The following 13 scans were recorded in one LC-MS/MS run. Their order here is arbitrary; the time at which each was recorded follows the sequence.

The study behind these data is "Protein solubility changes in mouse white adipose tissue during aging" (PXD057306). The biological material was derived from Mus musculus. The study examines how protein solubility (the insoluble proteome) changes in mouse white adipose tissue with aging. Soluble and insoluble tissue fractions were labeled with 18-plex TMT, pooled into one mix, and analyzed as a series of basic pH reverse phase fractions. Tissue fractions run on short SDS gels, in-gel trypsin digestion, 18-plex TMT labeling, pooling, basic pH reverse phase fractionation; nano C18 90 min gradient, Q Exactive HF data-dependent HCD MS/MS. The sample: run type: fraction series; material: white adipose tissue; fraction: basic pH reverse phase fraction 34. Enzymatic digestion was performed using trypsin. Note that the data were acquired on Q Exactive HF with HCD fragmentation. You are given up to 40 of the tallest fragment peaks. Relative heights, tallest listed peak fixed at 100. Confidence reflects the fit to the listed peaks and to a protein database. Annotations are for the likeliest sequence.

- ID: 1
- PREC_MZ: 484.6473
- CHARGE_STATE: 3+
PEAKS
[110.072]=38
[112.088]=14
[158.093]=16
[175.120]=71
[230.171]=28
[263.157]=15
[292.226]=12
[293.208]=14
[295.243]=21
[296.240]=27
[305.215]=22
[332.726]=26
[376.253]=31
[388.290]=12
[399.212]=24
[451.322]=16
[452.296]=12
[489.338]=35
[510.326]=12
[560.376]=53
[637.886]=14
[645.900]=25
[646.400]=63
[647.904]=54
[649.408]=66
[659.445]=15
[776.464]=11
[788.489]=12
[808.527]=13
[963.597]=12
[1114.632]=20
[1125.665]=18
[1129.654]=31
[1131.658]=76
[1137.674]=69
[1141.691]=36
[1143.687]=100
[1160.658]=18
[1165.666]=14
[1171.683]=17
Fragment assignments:
- y(1), 175.120
- y(3)++, 332.726
- y(6), 963.597
- b(1), 376.253
- b(2), 489.338
- b(3), 560.376
- b(4), 659.445
- b(5), 788.489
- y(1)-NH3, 158.093
- y(4)-NH3, 776.464
- Imm-R-NH3, 112.088
- whole tag, 305.215
Matches:
1. [TMTpro]-ALAVEGK[TMTpro]R: 99%
tR = 17.4 min

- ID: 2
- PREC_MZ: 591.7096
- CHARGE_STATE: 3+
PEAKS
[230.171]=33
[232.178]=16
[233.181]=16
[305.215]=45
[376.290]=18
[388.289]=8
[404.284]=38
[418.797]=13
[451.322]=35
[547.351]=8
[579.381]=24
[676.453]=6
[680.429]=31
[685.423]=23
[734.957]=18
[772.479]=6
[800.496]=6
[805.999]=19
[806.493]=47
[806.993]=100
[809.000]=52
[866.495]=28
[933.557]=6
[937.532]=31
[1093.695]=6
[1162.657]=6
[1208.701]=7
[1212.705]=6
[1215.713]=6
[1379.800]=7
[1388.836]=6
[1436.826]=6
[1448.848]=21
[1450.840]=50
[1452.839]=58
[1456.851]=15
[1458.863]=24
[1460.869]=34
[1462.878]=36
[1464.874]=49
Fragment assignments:
- y(1), 451.322
- y(2), 579.381
- y(3), 680.429
- y(5), 866.495
- y(6), 937.532
- y(7)++, 685.423
- b(1), 404.284
- b(2)++, 418.797
- b(5), 1093.695
- b(5)++, 547.351
- a(1), 376.290
- whole tag, 305.215
Matches:
1. [TMTpro]-VK[TMTpro]AGETQK[TMTpro]: 99%
tR = 12.8 min

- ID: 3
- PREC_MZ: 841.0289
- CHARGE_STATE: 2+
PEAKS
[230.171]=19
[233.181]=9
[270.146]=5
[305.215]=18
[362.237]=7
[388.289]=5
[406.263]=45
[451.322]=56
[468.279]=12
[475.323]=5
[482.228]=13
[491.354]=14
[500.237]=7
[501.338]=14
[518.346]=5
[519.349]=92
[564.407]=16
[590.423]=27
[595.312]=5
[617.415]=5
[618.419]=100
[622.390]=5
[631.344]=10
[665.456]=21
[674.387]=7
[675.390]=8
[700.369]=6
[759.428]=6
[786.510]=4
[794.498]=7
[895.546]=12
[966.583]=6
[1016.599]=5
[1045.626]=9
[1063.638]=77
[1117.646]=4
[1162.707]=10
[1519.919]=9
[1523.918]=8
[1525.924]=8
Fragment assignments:
- y(1), 451.322
- y(2), 564.407
- y(3), 665.456
- y(4), 794.498
- y(5), 895.546
- y(6), 966.583
- y(7), 1063.638
- y(8), 1162.707
- b(1), 406.263
- b(2), 519.349
- b(3), 618.419
- b(5), 786.510
- b(7), 1016.599
- b(8), 1117.646
- y(7)-H2O, 1045.626
- b(2)-H2O, 501.338
- a(2), 491.354
- a(3), 590.423
- int PAT, 270.146
- int PATET, 500.237
- whole tag, 305.215
Matches:
1. [TMTpro]-TLVPATETIK[TMTpro]: 99%
tR = 47.8 min

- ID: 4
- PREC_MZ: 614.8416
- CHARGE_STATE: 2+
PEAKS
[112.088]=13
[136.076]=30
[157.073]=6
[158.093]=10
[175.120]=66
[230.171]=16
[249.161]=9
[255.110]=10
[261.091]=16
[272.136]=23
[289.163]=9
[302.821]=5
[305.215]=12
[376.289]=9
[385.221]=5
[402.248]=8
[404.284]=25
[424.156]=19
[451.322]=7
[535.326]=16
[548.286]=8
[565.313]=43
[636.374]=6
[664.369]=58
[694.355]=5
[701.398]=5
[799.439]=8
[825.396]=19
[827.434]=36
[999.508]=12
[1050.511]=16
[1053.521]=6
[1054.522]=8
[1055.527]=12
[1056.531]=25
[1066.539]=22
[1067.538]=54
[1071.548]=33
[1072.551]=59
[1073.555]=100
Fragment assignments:
- y(1), 175.120
- y(2), 289.163
- y(3), 402.248
- y(4), 565.313
- y(5), 694.355
- y(6), 825.396
- b(1), 404.284
- b(2), 535.326
- b(3), 664.369
- b(4), 827.434
- y(1)-NH3, 158.093
- y(2)-NH3, 272.136
- y(3)-NH3, 385.221
- y(4)-NH3, 548.286
- a(1), 376.289
- a(3), 636.374
- a(4), 799.439
- int ME, 261.091
- int MEY, 424.156
- Imm-R-NH3, 112.088
- Imm-Y, 136.076
- whole tag, 305.215
Matches:
1. [TMTpro]-VMEYINR: 99%
tR = 36.6 min

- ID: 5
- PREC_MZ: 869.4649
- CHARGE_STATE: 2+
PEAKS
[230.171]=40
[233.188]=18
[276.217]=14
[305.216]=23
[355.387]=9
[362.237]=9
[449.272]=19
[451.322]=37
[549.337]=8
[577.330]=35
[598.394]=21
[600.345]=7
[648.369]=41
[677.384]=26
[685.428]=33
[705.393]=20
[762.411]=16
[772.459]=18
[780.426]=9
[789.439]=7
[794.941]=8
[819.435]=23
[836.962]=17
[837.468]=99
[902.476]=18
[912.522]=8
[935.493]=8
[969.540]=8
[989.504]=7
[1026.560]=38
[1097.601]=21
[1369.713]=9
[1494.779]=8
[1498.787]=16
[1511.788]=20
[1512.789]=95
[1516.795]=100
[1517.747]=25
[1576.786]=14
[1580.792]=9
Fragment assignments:
- y(1), 451.322
- y(2), 598.394
- y(3), 685.428
- y(4), 772.459
- b(1), 362.237
- b(2), 449.272
- b(3), 577.330
- b(4), 648.369
- b(5), 705.393
- b(6), 762.411
- b(7), 819.435
- y(5)-NH3, 902.476
- y(6)-CH4SO, 912.522
- y(7)-CH4SO, 969.540
- y(8)-CH4SO, 1026.560
- y(9)-CH4SO, 1097.601
- b(9)-CH4SO, 989.504
- a(3), 549.337
- precursor-CH4SO++, 837.468
- whole tag, 305.216
Matches:
1. [TMTpro]-GSQAGGGM[Oxidation]SSFK[TMTpro]: 99%
tR = 25.4 min

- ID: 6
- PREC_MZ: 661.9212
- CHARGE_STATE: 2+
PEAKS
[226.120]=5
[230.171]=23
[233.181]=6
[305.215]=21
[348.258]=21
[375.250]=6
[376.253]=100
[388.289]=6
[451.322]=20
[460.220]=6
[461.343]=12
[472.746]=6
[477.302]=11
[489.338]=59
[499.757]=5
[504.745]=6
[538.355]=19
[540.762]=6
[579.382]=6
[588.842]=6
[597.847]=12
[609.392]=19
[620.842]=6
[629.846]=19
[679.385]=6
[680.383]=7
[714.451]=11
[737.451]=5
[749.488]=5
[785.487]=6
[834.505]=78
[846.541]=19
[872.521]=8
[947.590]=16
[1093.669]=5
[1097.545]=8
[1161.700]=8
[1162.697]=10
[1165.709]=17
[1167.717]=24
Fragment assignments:
- y(1), 451.322
- y(2), 538.355
- y(3), 609.392
- y(4), 737.451
- y(5), 834.505
- y(6), 947.590
- b(1), 376.253
- b(2), 489.338
- b(4), 714.451
- b(5), 785.487
- b(6), 872.521
- a(1), 348.258
- a(2), 461.343
- int PQ, 226.120
- whole tag, 305.215
Matches:
1. [TMTpro]-ALPQASK[TMTpro]: 99%
tR = 21.7 min

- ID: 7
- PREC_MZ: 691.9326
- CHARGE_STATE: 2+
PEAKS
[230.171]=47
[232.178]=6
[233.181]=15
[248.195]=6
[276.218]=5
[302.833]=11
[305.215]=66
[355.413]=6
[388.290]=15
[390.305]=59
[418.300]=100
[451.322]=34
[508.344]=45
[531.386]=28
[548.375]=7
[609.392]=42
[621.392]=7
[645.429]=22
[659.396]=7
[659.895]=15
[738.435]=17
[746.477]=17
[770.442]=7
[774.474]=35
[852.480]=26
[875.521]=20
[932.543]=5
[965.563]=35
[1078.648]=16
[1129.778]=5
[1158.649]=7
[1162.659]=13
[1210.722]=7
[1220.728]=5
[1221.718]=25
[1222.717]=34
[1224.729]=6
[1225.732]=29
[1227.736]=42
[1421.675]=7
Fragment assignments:
- y(1), 451.322
- y(2), 508.344
- y(3), 609.392
- y(4), 738.435
- y(5), 852.480
- y(6), 965.563
- b(1), 418.300
- b(2), 531.386
- b(3), 645.429
- b(4), 774.474
- b(5), 875.521
- b(6), 932.543
- a(1), 390.305
- a(4), 746.477
- whole tag, 305.215
Matches:
1. [TMTpro]-ILNETGK[TMTpro]: 99%
tR = 33.2 min

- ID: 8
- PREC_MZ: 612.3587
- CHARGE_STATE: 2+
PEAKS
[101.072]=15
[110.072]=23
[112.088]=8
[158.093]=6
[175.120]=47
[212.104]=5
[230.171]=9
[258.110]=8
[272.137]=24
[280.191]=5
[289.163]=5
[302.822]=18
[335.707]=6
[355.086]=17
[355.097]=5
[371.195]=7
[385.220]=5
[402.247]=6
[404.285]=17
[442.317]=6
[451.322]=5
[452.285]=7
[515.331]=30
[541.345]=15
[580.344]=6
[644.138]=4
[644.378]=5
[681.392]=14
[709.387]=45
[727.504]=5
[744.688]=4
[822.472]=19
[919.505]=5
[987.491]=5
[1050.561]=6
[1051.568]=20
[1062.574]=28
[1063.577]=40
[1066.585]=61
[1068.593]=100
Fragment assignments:
- y(1), 175.120
- y(2), 289.163
- y(3), 402.247
- y(4), 515.331
- y(5), 644.378
- b(1), 452.285
- b(2), 580.344
- b(3), 709.387
- b(4), 822.472
- y(1)-NH3, 158.093
- y(2)-NH3, 272.137
- y(3)-NH3, 385.220
- a(3), 681.392
- int QEI, 371.195
- Imm-Q, 101.072
- Imm-R-NH3, 112.088
Matches:
1. [TMTpro]-FQEIINR: 99%
tR = 37.0 min

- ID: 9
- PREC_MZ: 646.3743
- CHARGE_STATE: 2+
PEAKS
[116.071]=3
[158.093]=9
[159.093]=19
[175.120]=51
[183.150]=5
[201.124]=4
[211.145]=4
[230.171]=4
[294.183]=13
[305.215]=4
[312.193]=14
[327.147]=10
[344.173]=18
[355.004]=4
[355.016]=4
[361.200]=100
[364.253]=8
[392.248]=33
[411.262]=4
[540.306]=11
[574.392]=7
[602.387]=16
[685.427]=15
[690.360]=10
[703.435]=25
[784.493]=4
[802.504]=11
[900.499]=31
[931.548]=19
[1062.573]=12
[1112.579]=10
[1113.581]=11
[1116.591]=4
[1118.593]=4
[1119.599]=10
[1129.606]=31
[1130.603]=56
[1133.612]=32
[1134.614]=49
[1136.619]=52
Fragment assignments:
- y(1), 175.120
- y(2), 361.200
- y(5), 690.360
- y(7), 900.499
- b(1), 392.248
- b(3), 602.387
- b(4), 703.435
- b(5), 802.504
- b(6), 931.548
- y(1)-NH3, 158.093
- y(2)-NH3, 344.173
- b(4)-H2O, 685.427
- b(5)-H2O, 784.493
- a(1), 364.253
- a(3), 574.392
- int PI-CO, 183.150
- int TV, 201.124
- int PI, 211.145
- int PIT-H2O, 294.183
- int PIT, 312.193
- int PITV, 411.262
- int PITVE, 540.306
- Imm-W, 159.093
- whole tag, 305.215
Matches:
1. [TMTpro]-SPITVEWR: 99%
tR = 42.6 min

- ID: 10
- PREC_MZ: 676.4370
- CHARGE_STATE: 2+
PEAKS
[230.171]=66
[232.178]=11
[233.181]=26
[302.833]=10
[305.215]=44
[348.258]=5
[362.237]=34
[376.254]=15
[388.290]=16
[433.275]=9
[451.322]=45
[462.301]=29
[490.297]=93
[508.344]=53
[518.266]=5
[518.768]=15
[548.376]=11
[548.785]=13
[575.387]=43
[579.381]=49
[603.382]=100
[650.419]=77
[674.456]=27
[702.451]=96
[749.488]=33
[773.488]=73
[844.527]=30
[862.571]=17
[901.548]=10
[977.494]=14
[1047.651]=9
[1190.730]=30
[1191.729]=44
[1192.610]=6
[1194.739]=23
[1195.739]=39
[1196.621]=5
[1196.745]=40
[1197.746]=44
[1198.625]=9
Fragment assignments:
- y(1), 451.322
- y(2), 508.344
- y(3), 579.381
- y(4), 650.419
- y(5), 749.488
- y(6), 862.571
- b(1), 362.237
- b(2), 490.297
- b(3), 603.382
- b(4), 702.451
- b(5), 773.488
- b(6), 844.527
- b(7), 901.548
- a(2), 462.301
- a(3), 575.387
- a(4), 674.456
- whole tag, 305.215
Matches:
1. [TMTpro]-GQLVAAGK[TMTpro]: 99%
tR = 24.2 min

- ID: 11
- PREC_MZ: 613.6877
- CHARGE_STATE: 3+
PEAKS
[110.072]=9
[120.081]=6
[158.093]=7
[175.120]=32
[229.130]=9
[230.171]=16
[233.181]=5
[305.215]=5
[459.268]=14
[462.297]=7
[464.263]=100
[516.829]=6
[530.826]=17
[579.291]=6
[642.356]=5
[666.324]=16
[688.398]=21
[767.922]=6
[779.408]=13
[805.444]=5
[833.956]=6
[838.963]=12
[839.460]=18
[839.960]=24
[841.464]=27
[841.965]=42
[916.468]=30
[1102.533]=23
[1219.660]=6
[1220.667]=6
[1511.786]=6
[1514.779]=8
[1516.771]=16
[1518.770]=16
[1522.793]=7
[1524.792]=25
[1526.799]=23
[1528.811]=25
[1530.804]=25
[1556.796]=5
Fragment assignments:
- y(1), 175.120
- y(4), 464.263
- y(5), 579.291
- y(6), 666.324
- y(7), 779.408
- y(8), 916.468
- y(10), 1102.533
- b(3)++, 462.297
- b(4)++, 530.826
- b(7)++, 688.398
- y(1)-NH3, 158.093
- y(2)-NH3, 229.130
- Imm-H, 110.072
- Imm-F, 120.081
- whole tag, 305.215
Matches:
1. [TMTpro]-K[TMTpro]GEHLSDAFAR: 99%
tR = 22.2 min

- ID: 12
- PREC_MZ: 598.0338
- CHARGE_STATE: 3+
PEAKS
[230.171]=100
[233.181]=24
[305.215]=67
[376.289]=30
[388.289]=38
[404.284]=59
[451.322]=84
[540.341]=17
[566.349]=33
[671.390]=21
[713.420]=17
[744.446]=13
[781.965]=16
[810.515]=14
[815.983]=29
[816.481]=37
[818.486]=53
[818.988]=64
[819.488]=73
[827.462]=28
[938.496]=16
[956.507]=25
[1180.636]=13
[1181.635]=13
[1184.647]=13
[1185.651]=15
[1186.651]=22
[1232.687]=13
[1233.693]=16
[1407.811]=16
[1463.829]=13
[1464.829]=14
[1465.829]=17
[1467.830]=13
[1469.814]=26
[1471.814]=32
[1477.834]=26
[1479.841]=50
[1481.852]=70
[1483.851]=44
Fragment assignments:
- y(1), 451.322
- y(2), 566.349
- y(3), 713.420
- y(4), 827.462
- y(5), 956.507
- b(1), 404.284
- b(4)++, 540.341
- b(6)++, 671.390
- y(5)-H2O, 938.496
- a(1), 376.289
- whole tag, 305.215
Matches:
1. [TMTpro]-VK[TMTpro]ENFDK[TMTpro]: 99%
tR = 26.1 min

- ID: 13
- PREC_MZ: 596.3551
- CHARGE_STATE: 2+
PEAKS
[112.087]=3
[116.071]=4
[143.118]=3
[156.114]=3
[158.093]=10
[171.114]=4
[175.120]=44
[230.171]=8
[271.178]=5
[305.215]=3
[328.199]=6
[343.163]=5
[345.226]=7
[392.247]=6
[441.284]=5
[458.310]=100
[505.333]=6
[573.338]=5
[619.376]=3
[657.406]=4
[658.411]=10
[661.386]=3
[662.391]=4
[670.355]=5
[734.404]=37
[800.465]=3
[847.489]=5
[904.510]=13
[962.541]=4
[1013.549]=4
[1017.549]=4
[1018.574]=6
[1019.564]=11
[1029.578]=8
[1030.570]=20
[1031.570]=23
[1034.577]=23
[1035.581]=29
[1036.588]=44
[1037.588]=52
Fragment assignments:
- y(1), 175.120
- y(3), 345.226
- y(4), 458.310
- y(5), 573.338
- y(7), 800.465
- b(1), 392.247
- b(2), 505.333
- b(3), 619.376
- b(4), 734.404
- b(5), 847.489
- b(6), 904.510
- y(1)-NH3, 158.093
- y(2)-NH3, 271.178
- y(3)-NH3, 328.199
- y(4)-NH3, 441.284
- y(6)-NH3, 670.355
- int LG-CO, 143.118
- int LG, 171.114
- int LND, 343.163
- Imm-R-NH3, 112.087
- whole tag, 305.215
Matches:
1. [TMTpro]-SLNDLGLR: 90%
tR = 37.3 min